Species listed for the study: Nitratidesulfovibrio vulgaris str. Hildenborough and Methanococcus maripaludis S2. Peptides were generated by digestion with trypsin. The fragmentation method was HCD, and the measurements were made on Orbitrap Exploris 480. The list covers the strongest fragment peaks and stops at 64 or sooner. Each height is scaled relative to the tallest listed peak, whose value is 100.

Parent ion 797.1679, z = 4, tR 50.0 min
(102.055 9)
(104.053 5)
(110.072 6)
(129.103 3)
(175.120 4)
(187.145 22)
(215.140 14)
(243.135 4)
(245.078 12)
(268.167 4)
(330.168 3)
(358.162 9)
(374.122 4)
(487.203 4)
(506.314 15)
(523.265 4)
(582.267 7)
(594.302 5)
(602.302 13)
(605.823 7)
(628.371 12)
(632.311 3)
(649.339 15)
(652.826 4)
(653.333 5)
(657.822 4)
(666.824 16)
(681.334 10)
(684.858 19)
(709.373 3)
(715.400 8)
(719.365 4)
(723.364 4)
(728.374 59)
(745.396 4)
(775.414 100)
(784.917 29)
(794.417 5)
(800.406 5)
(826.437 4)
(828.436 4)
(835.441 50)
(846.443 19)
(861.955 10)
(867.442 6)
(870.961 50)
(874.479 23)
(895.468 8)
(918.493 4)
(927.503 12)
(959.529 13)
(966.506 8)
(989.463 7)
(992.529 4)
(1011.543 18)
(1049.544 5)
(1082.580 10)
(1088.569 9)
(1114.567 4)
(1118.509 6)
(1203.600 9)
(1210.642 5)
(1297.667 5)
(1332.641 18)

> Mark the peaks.
775.414 -> y7, 728.374 -> y15^2, 870.961 -> y18^2, 835.441 -> y17^2, 784.917 -> y16^2, 874.479 -> y8, 187.145 -> a2, 846.443 -> b8, 684.858 -> y14^2, 1332.641 -> b12, 1011.543 -> y9, 666.824 -> b12^2, 649.339 -> y13^2, 506.314 -> y4, 215.140 -> b2, 959.529 -> b9, 602.302 -> b11^2, 628.371 -> b6, 245.078 -> int ED, 927.503 -> y19^2, 861.955 -> y18-18^2, 1082.580 -> y10, 1088.569 -> b10, 1203.600 -> b11, 358.162 -> int LED, 102.055 -> Imm-E, 715.400 -> b7, 605.823 -> y12^2, 110.072 -> Imm-H, 1049.544 -> y21^2, 1297.667 -> y13, 1210.642 -> y12, 104.053 -> Imm-M, 800.406 -> b15-18^2, 826.437 -> y17-18^2, 374.122 -> int EDE, 657.822 -> b12-18^2, 175.120 -> y1, 918.493 -> y19-18^2, 243.135 -> int LE, 487.203 -> int LEDE, 828.436 -> b8-18, 723.364 -> b13^2, 719.365 -> y15-18^2, 330.168 -> b3

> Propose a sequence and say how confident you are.
TLDKGLSMLEDELATLSASGAAHVPGDIAFR
Conf.: 0.99

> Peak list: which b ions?
b2, b3, b6, b7, b8, b9, b10, b11, b12 and b13.